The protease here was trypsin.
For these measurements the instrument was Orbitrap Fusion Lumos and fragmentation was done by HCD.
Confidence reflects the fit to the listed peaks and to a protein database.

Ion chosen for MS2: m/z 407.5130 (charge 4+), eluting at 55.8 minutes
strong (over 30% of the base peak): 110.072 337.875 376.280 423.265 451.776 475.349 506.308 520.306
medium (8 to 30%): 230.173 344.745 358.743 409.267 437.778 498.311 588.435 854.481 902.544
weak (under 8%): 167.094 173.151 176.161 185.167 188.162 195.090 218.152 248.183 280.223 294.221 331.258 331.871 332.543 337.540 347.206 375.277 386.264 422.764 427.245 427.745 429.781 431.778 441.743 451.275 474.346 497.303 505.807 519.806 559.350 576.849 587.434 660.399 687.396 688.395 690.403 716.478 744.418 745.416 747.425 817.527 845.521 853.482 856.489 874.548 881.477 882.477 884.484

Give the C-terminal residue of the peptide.
Lysine, i.e. K.

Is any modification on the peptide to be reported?
Yes. On the peptide: a TMT 6/10/11-plex tag on the N-terminus, a TMT 6/10/11-plex tag on K1 and a TMT 6/10/11-plex tag on K8.

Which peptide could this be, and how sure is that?
[+229.1629]-K[+229.1629]EEGHLVK[+229.1629]
Reliability: 99%

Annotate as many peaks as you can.
| m/z | ion |
|---|---|
| 110.07 | imm(H) |
| 167.09 | GH-CO internal |
| 195.09 | GH internal |
| 230.17 | intact tag |
| 294.22 | b1++ |
| 347.21 | b5+++ |
| 358.74 | b2++ |
| 376.28 | y1 |
| 423.27 | b3++ |
| 451.78 | b4++ |
| 475.35 | y2 |
| 520.31 | b5++ |
| 576.85 | b6++ |
| 587.43 | b1 |
| 588.44 | y3 |
| 716.48 | b2 |
| 817.53 | a3 |
| 845.52 | b3 |
| 874.55 | a4 |
| 902.54 | b4 |

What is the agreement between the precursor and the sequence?
The m/z should be 407.5091 in theory, so the error is +9.6 ppm.